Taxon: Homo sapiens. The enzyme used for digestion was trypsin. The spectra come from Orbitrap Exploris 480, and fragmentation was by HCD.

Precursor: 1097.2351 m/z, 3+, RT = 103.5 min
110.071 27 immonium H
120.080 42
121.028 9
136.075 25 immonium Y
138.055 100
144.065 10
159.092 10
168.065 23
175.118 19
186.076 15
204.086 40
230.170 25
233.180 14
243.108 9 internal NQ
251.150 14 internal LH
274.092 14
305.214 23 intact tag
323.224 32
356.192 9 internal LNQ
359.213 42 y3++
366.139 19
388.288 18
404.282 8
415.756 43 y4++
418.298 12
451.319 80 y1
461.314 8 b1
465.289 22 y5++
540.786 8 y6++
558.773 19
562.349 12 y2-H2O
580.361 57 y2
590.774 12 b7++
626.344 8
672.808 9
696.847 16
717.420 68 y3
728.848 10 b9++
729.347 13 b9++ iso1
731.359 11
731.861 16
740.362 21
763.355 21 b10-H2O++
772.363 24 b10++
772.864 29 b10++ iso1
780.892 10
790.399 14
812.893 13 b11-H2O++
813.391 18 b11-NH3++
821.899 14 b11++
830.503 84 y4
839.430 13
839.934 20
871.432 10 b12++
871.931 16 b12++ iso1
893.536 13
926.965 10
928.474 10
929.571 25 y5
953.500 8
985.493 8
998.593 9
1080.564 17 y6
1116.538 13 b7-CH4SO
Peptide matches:
  (tmtpro)-RM(ox)PC(cam)AEDYLSVVLNQLC(triox)VLHEK(tmtpro), probability 60%
  (tmtpro)-RMP(ox)C(cam)AEDYLSVVLNQLC(triox)VLHEK(tmtpro), probability 25%
The peaks do not settle the modification site.
Protein match: Albumin (ALB, P02768); Position in protein: 469-490; Observed mass: 3288.683 Da